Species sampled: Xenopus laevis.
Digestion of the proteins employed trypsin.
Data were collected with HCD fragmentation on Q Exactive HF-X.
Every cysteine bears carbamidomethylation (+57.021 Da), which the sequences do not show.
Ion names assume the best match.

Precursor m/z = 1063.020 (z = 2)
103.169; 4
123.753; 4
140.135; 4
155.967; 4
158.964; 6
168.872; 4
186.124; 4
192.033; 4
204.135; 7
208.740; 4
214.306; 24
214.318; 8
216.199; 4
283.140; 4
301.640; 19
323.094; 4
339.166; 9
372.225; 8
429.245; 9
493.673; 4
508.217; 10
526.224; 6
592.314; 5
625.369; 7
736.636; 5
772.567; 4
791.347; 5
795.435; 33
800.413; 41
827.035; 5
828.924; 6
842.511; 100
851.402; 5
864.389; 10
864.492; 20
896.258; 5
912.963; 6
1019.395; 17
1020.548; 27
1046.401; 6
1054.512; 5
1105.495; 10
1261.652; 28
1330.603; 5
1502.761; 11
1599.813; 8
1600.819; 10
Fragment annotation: y2 +GK = 204.135, y4 +PA = 372.225, y5 +G = 429.245, y7 +PV = 625.369, y9 +P[Oxidation]G = 795.435, y12 +PGA = 1020.548, y15 +P[Oxidation]GA = 1261.652, y18 +P[Oxidation]GA = 1502.761, y19 +P = 1599.813, y19^2 = 800.413, y20^2 +G = 828.924, y22^2 +PA = 912.963, b7 = 526.224, b11 = 864.389, b14 +P[Oxidation]GA = 1105.495, b17 +PGA = 1330.603, y2-18 = 186.124, b7-18 = 508.217, precursor-17^2 = 1054.512, internal GGPA = 283.140, internal AGPP[Oxidation] = 339.166, y19 M+1 = 1600.819
Candidates, best first:
1. GEGGPAGPP[Oxidation]GAP[Oxidation]GAPGAP[Oxidation]GPVGPAGK	toss-up
Observed mass: 2124.025 Da